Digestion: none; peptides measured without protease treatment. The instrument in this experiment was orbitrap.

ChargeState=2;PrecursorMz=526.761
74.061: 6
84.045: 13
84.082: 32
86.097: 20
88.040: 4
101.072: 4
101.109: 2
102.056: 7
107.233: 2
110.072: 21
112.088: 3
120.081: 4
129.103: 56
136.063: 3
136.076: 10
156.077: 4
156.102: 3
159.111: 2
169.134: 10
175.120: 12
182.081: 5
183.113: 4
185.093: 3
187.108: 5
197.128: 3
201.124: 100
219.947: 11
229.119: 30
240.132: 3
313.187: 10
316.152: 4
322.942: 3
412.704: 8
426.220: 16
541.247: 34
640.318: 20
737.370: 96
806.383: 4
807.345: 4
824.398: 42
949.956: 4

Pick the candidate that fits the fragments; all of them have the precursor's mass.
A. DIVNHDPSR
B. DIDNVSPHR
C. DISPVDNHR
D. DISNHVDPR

Choice C, DISPVDNHR. Count the b and y ions that match: 4 for A, 4 for B, 9 for C and 6 for D.

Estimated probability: 0.99
Marked peaks: {"175.120": "y1", "426.220": "y3", "541.247": "y4", "640.318": "y5", "737.370": "y6", "824.398": "y7", "412.704": "y7++", "229.119": "b2", "316.152": "b3", "806.383": "y7-H2O", "88.040": "a1", "201.124": "a2", "169.134": "int. PV-CO", "185.093": "int. SP", "197.128": "int. PV", "86.097": "imm L/I", "110.072": "imm H", "112.088": "imm R-NH3"}